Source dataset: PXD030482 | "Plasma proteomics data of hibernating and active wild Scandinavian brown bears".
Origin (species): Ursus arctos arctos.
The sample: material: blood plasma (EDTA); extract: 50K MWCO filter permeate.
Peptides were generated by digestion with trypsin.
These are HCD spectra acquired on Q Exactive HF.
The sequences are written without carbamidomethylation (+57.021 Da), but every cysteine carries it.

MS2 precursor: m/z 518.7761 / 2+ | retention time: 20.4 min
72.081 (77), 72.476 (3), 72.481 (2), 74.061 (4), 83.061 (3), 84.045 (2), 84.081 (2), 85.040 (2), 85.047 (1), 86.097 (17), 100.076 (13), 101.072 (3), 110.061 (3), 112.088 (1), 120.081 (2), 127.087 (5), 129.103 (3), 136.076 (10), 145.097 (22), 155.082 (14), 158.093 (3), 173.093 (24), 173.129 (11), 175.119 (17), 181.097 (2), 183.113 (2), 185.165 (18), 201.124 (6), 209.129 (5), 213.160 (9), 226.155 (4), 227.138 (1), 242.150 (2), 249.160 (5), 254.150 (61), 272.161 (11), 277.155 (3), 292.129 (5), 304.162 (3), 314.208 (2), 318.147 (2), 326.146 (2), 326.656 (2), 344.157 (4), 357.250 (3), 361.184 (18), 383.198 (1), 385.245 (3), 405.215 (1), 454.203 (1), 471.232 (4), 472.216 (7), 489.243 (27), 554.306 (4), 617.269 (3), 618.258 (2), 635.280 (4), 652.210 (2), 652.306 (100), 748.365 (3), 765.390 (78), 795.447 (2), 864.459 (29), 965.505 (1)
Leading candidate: ATVLYQGER
Confidence: near certain
Modifications: none | Molecular formula: C45H73N13O15 | Share of listed intensity explained: 90% | Precursor neutral mass: 1035.538 Da | Order taken from the database: none
Marked peaks: {"imm(V)": 72.081, "imm(T)": 74.061, "imm(E-H2O)": 84.045, "imm(L/I)": 86.097, "imm(Q)": 101.072, "imm(R-NH3)": 112.088, "imm(Y)": 136.076, "a2+": 145.097, "b2-H2O+": 155.082, "y1-NH3+": 158.093, "b2+": 173.093, "TV-CO internal": 173.129, "y1+": 175.119, "TV-H2O internal": 183.113, "VL-CO internal": 185.165, "TV internal": 201.124, "VL internal": 213.160, "LY-CO internal": 249.160, "b3-H2O+": 254.150, "b3+": 272.161, "LY internal": 277.155, "YQ internal": 292.129, "y2+": 304.162, "TVL internal": 314.208, "y5-NH3++": 318.147, "y5++": 326.656, "y3-NH3+": 344.157, "a4+": 357.250, "y3+": 361.184, "y6++": 383.198, "b4+": 385.245, "LYQ internal": 405.215, "y4-H2O+": 471.232, "y4-NH3+": 472.216, "y4+": 489.243, "y5-NH3+": 635.280, "y5+": 652.306, "y6-NH3+": 748.365, "y6+": 765.390, "y7+": 864.459, "y8+": 965.505}